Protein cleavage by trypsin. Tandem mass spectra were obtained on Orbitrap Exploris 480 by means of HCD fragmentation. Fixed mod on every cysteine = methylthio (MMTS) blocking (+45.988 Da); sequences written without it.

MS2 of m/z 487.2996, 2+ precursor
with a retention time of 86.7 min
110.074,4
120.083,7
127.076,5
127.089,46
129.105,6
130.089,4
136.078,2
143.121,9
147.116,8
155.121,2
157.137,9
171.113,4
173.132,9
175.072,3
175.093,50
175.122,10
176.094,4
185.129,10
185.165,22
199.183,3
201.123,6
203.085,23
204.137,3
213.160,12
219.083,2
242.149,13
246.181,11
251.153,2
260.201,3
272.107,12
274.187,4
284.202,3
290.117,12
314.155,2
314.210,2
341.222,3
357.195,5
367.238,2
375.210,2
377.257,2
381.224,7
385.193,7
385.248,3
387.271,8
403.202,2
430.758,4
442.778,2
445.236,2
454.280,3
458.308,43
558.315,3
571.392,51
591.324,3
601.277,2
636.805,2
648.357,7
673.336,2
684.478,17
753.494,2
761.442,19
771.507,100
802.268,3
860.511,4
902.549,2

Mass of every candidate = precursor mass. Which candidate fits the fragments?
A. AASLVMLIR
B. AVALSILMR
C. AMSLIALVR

C
Match counts for b and y ions: 2 for A, 4 for B and 10 for C.

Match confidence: 0.99
Labelled peaks: internal IA = 185.129; internal LV-CO = 185.165; internal SL = 201.123; b2 = 203.085; internal LV = 213.160; b3-H2O = 272.107; y2 = 274.187; b3 = 290.117; internal SLI = 314.210; y7-H2O²⁺ = 377.257; b4-H2O = 385.193; y3 = 387.271; b4 = 403.202; y4 = 458.308; y5 = 571.392; y6 = 684.478; y7-H2O = 753.494; y7 = 771.507; y8 = 902.549